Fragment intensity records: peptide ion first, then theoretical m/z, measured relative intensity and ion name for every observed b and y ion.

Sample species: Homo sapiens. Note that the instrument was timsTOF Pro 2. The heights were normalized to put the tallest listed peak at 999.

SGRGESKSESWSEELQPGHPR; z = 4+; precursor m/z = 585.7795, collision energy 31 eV
272.172 | 428 (y2)
282.156 | 254 (y5²⁺)
466.252 | 389 (y4)
487.226 | 309 (b5)
563.305 | 999 (y5)
574.258 | 428 (b6)
575.286 | 619 (y10²⁺)
596.273 | 436 (b11²⁺)
691.363 | 531 (y6)
702.353 | 357 (b7)
768.832 | 357 (b14²⁺)
1005.460 | 95 (b10)

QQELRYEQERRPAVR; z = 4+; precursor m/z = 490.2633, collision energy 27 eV
221.642 | 514 (y4²⁺)
274.187 | 681 (y2)
299.693 | 401 (y5²⁺)
345.224 | 383 (y3)
377.743 | 467 (y6²⁺)
386.167 | 430 (b3)
442.265 | 112 (y7²⁺)
442.277 | 999 (y4)
506.294 | 663 (y8²⁺)
570.815 | 215 (y9²⁺)
598.378 | 93 (y5)
655.352 | 896 (b5)
754.479 | 205 (y6)
786.940 | 308 (y12²⁺)
807.411 | 523 (b12²⁺)

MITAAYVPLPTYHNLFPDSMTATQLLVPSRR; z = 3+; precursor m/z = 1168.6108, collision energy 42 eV
245.132 | 999 (b2)
417.217 | 732 (b4)
488.254 | 357 (b5)
515.305 | 428 (y4)
651.317 | 482 (b6)
730.406 | 678 (y13²⁺)
750.385 | 963 (b7)
1377.723 | 553 (y24²⁺)
1508.789 | 785 (y26²⁺)
1579.826 | 857 (y28²⁺)

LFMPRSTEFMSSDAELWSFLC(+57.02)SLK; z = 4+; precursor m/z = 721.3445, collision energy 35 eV
254.133 | 785 (y4²⁺)
384.210 | 874 (y6²⁺)
481.742 | 731 (b8²⁺)
577.307 | 963 (y9²⁺)
620.344 | 731 (y5)
664.312 | 767 (b11²⁺)
767.412 | 178 (y6)
778.377 | 820 (y13²⁺)
854.444 | 214 (y7)
921.924 | 464 (b16²⁺)
962.476 | 518 (b8)
1058.479 | 874 (b18²⁺)
1188.556 | 589 (b20²⁺)
1368.629 | 999 (b23²⁺)

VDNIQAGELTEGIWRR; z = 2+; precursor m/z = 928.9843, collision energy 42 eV
329.146 | 379 (b3)
641.325 | 166 (b6)
687.405 | 999 (y5)
1041.521 | 500 (b10)
1287.680 | 151 (y11)

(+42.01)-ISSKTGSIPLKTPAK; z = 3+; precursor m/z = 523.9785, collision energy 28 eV
243.134 | 775 (b2)
330.166 | 977 (b3)
457.253 | 999 (b9²⁺)
559.309 | 775 (b5)
616.330 | 539 (b6)
620.885 | 517 (y12²⁺)
657.429 | 505 (y6)

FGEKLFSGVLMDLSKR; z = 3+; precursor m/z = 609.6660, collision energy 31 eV
309.682 | 908 (y5²⁺)
375.202 | 708 (y6²⁺)
462.235 | 472 (b4)
481.279 | 999 (y8²⁺)
503.330 | 545 (y4)
618.357 | 763 (y5)
683.382 | 454 (y12²⁺)
722.387 | 563 (b6)
749.397 | 672 (y6)
809.419 | 527 (b7)
862.482 | 799 (y7)
965.509 | 763 (b9)
1324.661 | 381 (b12)

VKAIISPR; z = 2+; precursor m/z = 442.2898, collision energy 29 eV
175.119 | 55 (y1)
272.172 | 322 (y2)
359.204 | 306 (y3)
472.288 | 660 (y4)
585.372 | 388 (y5)
656.409 | 999 (y6)
784.504 | 76 (y7)

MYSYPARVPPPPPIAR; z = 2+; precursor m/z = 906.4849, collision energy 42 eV
382.143 | 545 (b3)
545.206 | 999 (b4)
650.398 | 613 (y6)
844.504 | 659 (y8)
1566.814 | 477 (b14)
1637.851 | 454 (b15)

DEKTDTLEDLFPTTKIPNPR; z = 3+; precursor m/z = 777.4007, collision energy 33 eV
373.172 | 130 (b3)
474.219 | 228 (b4)
483.267 | 662 (y4)
512.301 | 912 (y9²⁺)
524.227 | 228 (b9²⁺)
580.770 | 565 (b10²⁺)
585.835 | 510 (y10²⁺)
589.246 | 793 (b5)
596.352 | 478 (y5)
642.377 | 510 (y11²⁺)
724.446 | 250 (y6)
764.412 | 999 (y13²⁺)
803.378 | 467 (b7)
820.954 | 890 (y14²⁺)
825.494 | 749 (y7)
871.478 | 934 (y15²⁺)
926.542 | 326 (y8)
928.991 | 945 (y16²⁺)
979.515 | 445 (y17²⁺)
1023.595 | 261 (y9)
1043.563 | 348 (y18²⁺)
1047.448 | 489 (b9)
1160.532 | 554 (b10)
1170.663 | 109 (y10)
1307.600 | 456 (b11)